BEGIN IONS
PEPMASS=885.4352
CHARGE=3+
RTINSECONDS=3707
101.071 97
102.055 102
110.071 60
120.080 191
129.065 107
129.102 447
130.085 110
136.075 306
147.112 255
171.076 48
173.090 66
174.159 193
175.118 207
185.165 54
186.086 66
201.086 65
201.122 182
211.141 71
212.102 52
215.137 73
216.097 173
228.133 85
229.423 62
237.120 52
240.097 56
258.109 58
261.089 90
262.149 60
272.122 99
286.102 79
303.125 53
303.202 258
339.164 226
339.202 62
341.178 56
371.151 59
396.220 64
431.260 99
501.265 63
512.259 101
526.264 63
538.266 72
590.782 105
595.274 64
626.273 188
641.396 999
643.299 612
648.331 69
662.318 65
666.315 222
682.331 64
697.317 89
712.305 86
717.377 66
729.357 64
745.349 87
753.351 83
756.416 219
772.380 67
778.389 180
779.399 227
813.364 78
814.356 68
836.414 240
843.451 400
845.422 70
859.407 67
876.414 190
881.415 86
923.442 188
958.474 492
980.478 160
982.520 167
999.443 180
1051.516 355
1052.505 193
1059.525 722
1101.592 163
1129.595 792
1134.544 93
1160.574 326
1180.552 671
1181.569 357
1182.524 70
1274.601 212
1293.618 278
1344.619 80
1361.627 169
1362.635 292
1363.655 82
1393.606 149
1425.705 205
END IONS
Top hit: AESLHQGLSGAELSNTTDSDPIQGVK
Estimated confidence: 98%
Modifications: none
Formula: C110H180N32O44
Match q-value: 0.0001
Protein: peptidase Do (VC_0566, Q9KUF5)
Protein positions: 369-394
Species: Vibrio cholerae
What each peak is:
101.071	imm. Q
102.055	imm. E
110.071	imm. H
129.065	int. GA
129.102	y1-18
130.085	y1-17
147.112	y1
173.090	a2
186.086	int. QG
201.086	b2
201.122	int. SL
211.141	int. PI
216.097	int. NT
240.097	int. GAE-18
258.109	int. GAE
303.202	y3
339.202	int. PIQ
396.220	int. PIQG
431.260	y4
526.264	b11^2
538.266	b5
590.782	b12^2
641.396	y6
666.315	b6
682.331	b14-17^2
729.357	y14-17^2
756.416	y7
836.414	b8
843.451	y8
923.442	b9
958.474	y9
980.478	b10
1051.516	b11
1059.525	y10
1160.574	y11
1180.552	b12
1274.601	y12
1293.618	b13
1344.619	y13-17
1361.627	y13
1362.635	b14-18
1363.655	b14-17

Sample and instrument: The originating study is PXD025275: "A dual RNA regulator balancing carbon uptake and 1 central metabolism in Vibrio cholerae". Organism(s): Vibrio cholerae O1 biovar El Tor str. N16961. Sample conditions: material: cell lysate immunoprecipitate; genotype: wild type with SPA-tagged vcdP over-expression plasmid; treatment: anti-FLAG pull-down; medium: LB; time: mid-log phase. Proteins were subjected to digestion with trypsin. The mass spectrometer used was Q Exactive Plus, with HCD as the fragmentation method.